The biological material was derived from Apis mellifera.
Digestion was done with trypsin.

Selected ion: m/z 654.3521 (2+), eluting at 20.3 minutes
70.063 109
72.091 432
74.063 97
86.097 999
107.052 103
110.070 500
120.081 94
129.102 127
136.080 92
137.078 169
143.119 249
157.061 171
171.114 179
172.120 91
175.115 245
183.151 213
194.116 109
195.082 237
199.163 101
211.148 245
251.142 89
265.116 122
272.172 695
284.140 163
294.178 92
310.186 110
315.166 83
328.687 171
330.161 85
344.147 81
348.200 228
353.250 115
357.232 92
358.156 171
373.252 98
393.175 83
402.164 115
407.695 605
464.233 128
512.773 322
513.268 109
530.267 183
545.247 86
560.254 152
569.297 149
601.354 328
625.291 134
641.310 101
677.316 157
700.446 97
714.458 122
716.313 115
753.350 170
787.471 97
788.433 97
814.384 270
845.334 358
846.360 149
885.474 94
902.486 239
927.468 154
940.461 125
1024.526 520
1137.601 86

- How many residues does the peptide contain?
  It contains 11 residues.

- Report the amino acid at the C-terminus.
  R = arginine.

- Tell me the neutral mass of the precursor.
  (m/z − 1.00728) × 2 = 1306.690 Da.

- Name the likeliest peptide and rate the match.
  GILPLHFEEPR - 90%

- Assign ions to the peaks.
  imm P: 70.063
imm L/I: 86.097
imm H: 110.070
imm F: 120.081
a2: 143.119
b2: 171.114
y1: 175.115
int(LP-CO): 183.151
int(LP): 211.148
y2: 272.172
y5-H2O++: 330.161
int(PLH): 348.200
y6++: 407.695
y7++: 464.233
y8++: 512.773
y8++ iso1: 513.268
y4: 530.267
y9++: 569.297
y5: 677.316
int(PLHFEE): 753.350
y6: 814.384
y7: 927.468
y8: 1024.526
y9: 1137.601

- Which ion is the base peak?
  The signal at m/z 86.097 is annotated imm L/I: the immonium ion of leucine or isoleucine.

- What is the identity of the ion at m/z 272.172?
  You are looking at y2 at m/z 272.172, which corresponds to the last 2 residues (PR), charge 1+.

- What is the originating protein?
  Pyruvate kinase (LOC552007, A0A7M7LRZ9), residues 511 to 521.

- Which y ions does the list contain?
  y1, y2, y4, y5, y6, y7, y8 and y9.